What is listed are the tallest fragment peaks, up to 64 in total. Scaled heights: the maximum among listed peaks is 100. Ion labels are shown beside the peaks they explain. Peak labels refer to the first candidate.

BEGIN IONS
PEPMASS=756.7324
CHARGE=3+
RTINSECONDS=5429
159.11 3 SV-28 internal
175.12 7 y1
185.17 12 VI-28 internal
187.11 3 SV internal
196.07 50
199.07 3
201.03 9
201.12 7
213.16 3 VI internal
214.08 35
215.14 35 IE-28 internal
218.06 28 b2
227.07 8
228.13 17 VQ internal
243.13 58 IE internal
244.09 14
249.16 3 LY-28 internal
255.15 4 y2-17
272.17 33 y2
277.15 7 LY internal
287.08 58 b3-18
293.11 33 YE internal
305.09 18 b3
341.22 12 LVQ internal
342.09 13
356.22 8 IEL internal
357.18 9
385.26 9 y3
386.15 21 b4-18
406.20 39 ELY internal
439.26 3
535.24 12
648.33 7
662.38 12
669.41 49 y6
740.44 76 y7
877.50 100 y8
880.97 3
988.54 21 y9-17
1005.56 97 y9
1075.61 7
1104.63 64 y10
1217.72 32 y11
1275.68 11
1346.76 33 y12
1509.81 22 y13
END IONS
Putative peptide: GC(+57.02)SVIELYELVQHAGNILPR (prob. 99%)
PTMs: carbamidomethylation on C2
Molecular formula: C100H162N28O30S
Monoisotopic mass: 2267.1732 Da
Intensity explained: 82%
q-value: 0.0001
Observed mass: 2267.175 Da
Order taken from the database: G1-C2, V4-L7, G15-I17

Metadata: Taxon: Arabidopsis thaliana. Sample details: strain: Col-0; material: roots; treatment: naphthyl acetic acid; dose: 5 µM; time: 3 days after treatment (17 days growth); medium: 0.3x Murashige and Skoog, 1% sucrose, liquid; extract: anti-GFP co-immunoprecipitation of crosslinked microsomes. Protein cleavage by trypsin. Analysis was carried out on Q Exactive.